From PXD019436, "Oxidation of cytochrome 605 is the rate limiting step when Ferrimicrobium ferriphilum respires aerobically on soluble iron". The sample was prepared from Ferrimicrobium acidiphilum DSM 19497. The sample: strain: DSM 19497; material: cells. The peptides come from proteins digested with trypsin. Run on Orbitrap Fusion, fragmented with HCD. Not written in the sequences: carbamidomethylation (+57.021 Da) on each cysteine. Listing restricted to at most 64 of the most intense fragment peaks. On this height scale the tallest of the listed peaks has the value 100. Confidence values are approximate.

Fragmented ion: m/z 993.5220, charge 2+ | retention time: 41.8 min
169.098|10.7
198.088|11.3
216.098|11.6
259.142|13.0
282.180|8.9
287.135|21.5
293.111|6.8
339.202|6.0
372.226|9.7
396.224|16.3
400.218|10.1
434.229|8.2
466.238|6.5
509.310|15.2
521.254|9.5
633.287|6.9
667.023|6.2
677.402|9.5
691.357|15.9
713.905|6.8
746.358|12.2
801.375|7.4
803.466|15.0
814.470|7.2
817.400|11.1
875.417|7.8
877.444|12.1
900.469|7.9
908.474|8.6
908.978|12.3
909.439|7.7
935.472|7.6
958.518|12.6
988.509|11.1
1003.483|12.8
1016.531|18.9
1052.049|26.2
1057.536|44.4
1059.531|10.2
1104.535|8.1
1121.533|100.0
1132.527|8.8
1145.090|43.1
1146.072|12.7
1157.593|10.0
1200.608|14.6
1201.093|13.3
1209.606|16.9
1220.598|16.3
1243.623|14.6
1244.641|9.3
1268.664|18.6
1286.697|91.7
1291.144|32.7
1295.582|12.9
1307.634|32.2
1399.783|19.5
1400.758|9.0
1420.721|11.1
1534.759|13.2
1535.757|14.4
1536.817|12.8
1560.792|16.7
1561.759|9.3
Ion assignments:
y4	434.229
y5 +S	521.254
y7 +GL	691.357
y8 +W	877.444
y10 +PM(+15.99)	1121.533
y11 +V	1220.598
y12 +S	1307.634
y13 +L	1420.721
y14 +N	1534.759
y17^2 +PAL	908.474
b4	339.202
y10-64	1057.536
y18-17^2	935.472
int. PAL	282.180
int. PALN	396.224
int. PALNL	509.310
y17^2 13C	908.978
y14 13C	1535.757
Putative peptide: VAPALNLSVPM(+15.99)WGLSGTEK 0.90 / VAPALNLSVP(+15.99)MWGLSGTEK 0.05
Same sequence; the site is what is uncertain.
Mods: oxidation on M11
Elemental formula: C89H144N22O27S
Calculated mass: 1985.0292 Da
Precursor error: +0.1 ppm
Share of listed intensity explained: 34%
Cleavages seen: 11 of 18
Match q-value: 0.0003
Observed mass: 1985.029 Da